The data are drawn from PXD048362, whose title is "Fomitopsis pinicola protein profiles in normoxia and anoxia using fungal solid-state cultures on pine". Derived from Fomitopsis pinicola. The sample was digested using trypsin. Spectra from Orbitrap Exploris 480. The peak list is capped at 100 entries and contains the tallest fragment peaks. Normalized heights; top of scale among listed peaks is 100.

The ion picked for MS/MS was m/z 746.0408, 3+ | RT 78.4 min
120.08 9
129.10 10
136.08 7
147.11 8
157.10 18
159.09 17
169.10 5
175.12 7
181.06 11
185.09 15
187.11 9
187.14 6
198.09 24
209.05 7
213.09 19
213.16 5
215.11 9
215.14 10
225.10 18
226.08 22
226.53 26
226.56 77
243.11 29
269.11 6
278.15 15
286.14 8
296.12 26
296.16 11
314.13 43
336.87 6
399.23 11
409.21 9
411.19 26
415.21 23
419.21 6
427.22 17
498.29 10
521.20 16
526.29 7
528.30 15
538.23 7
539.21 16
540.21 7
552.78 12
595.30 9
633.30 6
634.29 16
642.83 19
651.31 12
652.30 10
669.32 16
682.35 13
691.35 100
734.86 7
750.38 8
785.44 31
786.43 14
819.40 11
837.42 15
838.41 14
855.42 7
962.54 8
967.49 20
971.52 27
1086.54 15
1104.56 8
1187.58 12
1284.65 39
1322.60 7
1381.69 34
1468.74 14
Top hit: QNPDTIVSPPTDWGTVLHMK
Confidence in the match: almost certain
Modified residues: none
Elemental formula: C99H154N26O31S
Calculated mass: 2235.0994 Da
Backbone bonds with an ion: 13 of 19
Neutral mass: 2235.101 Da
Peak assignments: 147.11 (y1), 278.15 (y2), 415.21 (y3), 528.30 (y4), 785.44 (y7), 971.52 (y8), 1086.54 (y9), 1187.58 (y10), 1284.65 (y11), 642.83 (y11^2), 1381.69 (y12), 691.35 (y12^2), 1468.74 (y13), 734.86 (y13^2), 243.11 (b2), 669.32 (b6), 855.42 (b8), 129.10 (y1-H2O), 682.35 (y12-H2O^2), 225.10 (b2-H2O), 226.08 (b2-NH3), 538.23 (b5-H2O), 539.21 (b5-NH3), 651.31 (b6-H2O), 652.30 (b6-NH3), 750.38 (b7-H2O), 837.42 (b8-H2O), 838.41 (b8-NH3), 215.11 (a2), 157.10 (SP-CO internal), 169.10 (VS-H2O internal), 185.09 (SP internal), 187.11 (VS internal), 187.14 (TI-CO internal), 213.09 (PD internal), 213.16 (IV internal), 215.14 (TI internal), 269.11 (HM internal), 296.12 (PDT-H2O internal), 296.16 (PPT internal), 314.13 (PDT internal), 411.19 (PPTD internal), 427.22 (PDTI internal), 526.29 (PDTIV internal), 159.09 (imm(W))